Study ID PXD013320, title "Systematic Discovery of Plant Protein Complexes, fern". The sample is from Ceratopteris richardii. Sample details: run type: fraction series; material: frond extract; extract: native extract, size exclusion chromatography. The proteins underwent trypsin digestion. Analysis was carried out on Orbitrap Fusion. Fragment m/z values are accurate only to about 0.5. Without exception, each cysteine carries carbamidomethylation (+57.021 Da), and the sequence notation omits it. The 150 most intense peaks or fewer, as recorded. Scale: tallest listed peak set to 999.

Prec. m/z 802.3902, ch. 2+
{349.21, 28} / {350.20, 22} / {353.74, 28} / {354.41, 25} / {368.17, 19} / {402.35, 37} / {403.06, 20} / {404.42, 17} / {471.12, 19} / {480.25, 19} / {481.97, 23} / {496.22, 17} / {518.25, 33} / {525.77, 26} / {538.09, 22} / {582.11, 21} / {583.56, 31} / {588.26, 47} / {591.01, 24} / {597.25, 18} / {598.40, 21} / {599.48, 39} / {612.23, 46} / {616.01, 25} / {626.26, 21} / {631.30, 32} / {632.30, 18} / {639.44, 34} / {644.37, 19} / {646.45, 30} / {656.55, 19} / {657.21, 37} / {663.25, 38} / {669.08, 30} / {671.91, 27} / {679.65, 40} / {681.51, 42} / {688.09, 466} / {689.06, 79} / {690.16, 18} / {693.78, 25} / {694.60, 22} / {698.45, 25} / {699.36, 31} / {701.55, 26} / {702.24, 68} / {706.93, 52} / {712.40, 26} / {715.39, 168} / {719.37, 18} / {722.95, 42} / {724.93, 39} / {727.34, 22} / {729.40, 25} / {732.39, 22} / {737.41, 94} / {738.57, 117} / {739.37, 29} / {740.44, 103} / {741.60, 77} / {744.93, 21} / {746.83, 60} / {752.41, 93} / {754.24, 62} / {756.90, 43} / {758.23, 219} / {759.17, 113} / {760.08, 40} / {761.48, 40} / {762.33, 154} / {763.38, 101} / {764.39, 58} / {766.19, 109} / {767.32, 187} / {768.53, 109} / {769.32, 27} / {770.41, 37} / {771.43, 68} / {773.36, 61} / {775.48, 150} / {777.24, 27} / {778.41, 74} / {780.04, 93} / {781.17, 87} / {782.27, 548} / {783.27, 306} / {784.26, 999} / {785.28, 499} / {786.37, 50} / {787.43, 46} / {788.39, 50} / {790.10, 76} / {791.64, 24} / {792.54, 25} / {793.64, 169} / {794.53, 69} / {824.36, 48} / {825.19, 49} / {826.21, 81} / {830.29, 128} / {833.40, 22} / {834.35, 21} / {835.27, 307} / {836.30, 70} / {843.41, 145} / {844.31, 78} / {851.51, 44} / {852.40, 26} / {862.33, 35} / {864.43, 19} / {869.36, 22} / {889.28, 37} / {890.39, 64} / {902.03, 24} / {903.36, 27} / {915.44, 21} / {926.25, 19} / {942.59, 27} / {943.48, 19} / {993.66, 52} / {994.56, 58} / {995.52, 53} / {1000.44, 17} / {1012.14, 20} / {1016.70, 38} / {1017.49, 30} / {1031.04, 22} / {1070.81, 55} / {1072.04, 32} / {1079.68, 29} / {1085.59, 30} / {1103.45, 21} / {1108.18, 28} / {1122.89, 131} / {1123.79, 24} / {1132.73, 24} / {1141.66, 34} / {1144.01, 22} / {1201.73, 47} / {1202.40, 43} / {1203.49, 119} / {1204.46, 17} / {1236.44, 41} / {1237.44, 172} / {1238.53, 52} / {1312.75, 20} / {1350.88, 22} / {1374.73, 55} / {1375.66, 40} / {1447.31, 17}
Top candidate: TKHDEYEIADNLR
ID confidence: probable, 90%
Mods: none
Elemental formula: C68H106N20O25
Error: +1.3 ppm
Explained intensity: 12%
Bonds covered: 7 of 12
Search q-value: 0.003
Species: Ceratopteris richardii
Precursor neutral mass: 1602.766 Da
Peak identities: 588.26 y5; 830.29 y7; 1237.44 y10; 688.09 y11²⁺; 903.36 b7; 1202.40 b10; 715.39 b12²⁺; 793.64 precursor-H2O²⁺; 1238.53 y10 iso1